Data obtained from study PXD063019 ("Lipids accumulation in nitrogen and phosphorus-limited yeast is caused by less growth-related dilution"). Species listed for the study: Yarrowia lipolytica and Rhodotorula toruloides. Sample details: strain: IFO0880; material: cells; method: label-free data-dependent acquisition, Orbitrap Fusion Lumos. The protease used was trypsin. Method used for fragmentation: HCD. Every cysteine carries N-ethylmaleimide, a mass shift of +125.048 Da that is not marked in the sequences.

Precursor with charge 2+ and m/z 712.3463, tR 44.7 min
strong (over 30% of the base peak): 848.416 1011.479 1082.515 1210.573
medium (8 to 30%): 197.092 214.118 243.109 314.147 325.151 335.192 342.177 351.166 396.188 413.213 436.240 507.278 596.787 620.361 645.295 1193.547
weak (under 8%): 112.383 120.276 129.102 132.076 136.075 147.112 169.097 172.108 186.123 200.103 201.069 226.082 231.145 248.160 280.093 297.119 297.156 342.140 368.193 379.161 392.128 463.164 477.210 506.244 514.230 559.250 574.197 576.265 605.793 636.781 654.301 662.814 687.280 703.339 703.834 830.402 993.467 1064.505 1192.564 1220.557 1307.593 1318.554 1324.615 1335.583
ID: VNQAYCIATSTK [99%]
Monoisotopic mass: 1422.6813 Da | Share of listed intensity explained: 86% | Precursor neutral mass: 1422.678 Da | Stretches of unproven order: none
Peak identities:
129.102 → y1-H2O
136.075 → immonium Y
147.112 → y1
172.108 → internal QA-CO
186.123 → a2
197.092 → b2-NH3
200.103 → internal QA
214.118 → b2
243.109 → internal NQ
248.160 → y2
314.147 → internal NQA
325.151 → b3-NH3
335.192 → y3
342.177 → b3
392.128 → internal YC
396.188 → b4-NH3
413.213 → b4
436.240 → y4
463.164 → internal AYC
477.210 → internal NQAY
506.244 → y8++
507.278 → y5
514.230 → internal CIAT
559.250 → b5-NH3
596.787 → y10-H2O++
605.793 → y10++
620.361 → y6
654.301 → y11-NH3++
662.814 → y11++
703.339 → precursor-H2O++
703.834 → precursor-NH3++
830.402 → y7-H2O
848.416 → y7
993.467 → y8-H2O
1011.479 → y8
1064.505 → y9-H2O
1082.515 → y9
1192.564 → y10-H2O
1193.547 → y10-NH3
1210.573 → y10
1307.593 → y11-NH3
1324.615 → y11